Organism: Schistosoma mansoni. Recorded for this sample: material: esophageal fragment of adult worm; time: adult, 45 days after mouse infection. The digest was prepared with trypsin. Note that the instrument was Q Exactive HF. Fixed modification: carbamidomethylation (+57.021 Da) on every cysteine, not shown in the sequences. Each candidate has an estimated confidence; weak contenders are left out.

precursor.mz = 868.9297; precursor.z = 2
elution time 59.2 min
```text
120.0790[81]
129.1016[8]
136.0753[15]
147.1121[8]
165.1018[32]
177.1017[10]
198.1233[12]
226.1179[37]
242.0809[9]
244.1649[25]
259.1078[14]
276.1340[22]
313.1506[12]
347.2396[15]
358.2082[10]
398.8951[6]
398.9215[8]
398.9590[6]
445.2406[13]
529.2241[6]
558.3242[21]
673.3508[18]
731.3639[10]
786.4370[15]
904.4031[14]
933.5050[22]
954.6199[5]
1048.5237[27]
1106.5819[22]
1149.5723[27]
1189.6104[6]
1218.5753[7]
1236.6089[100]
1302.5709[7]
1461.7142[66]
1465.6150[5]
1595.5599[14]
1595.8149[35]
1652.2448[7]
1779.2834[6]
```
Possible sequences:
1) FQPQSTDFLDISNPK	0.99
Elemental formula: C78H117N19O26
Theoretical neutral mass: 1735.8417 Da
Precursor error: +1.8 ppm
Backbone bonds with an ion: 12 of 14
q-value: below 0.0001
Protein's organism: Schistosoma mansoni
Order taken from the database: F1-Q2, P3-Q4
Fragment ions:
1236.6089  y11+
120.0790  imm F
1461.7142  y13+
226.1179  int. QP
1048.5237  y9+
1149.5723  y10+
244.1649  y2+
933.5050  y8+
276.1340  b2+
558.3242  y5+
673.3508  y6+
786.4370  y7+
259.1078  b2-NH3+
445.2406  y4+
313.1506  int. PQS
198.1233  int. QP-CO
731.3639  y13++
358.2082  y3+
129.1016  y1-H2O+
147.1121  y1+
529.2241  int. PQSTD